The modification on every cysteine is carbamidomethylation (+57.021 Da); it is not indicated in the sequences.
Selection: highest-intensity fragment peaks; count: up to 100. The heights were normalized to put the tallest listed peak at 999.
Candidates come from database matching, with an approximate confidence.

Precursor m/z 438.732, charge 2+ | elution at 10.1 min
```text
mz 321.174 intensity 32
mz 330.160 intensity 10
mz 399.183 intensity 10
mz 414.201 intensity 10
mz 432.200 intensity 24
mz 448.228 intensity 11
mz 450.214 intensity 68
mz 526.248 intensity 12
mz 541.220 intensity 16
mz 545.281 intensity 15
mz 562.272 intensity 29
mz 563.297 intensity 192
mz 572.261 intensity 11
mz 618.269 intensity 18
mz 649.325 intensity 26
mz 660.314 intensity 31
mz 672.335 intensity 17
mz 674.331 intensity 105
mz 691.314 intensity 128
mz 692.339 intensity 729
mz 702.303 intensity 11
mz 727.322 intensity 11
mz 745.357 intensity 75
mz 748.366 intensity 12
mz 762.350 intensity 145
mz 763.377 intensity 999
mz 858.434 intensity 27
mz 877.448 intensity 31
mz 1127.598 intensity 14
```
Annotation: 321.17: y3, 450.21: y4, 563.30: y5, 692.34: y6, 763.38: y7, 432.20: y4-H2O, 674.33: y6-H2O, 330.16: int LES
Proposed sequence: IAELESSK, probability 99%
Modifications: none
Explained intensity: 77%
Bonds covered: 5 of 7
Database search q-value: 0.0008
Source protein: Uncharacterized protein (PDIGIT_LOCUS7175, A0A9W4UFV2)
Organism: Periconia digitata
Precursor neutral mass: 875.449 Da
Order taken from the database: S6-K8

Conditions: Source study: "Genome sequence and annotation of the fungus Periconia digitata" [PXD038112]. The sample analysed here came from Periconia digitata. Conditions of this sample: strain: Y3 (CNCM I-4278); material: mycelium. Enzyme: trypsin. Instrument: timsTOF Pro.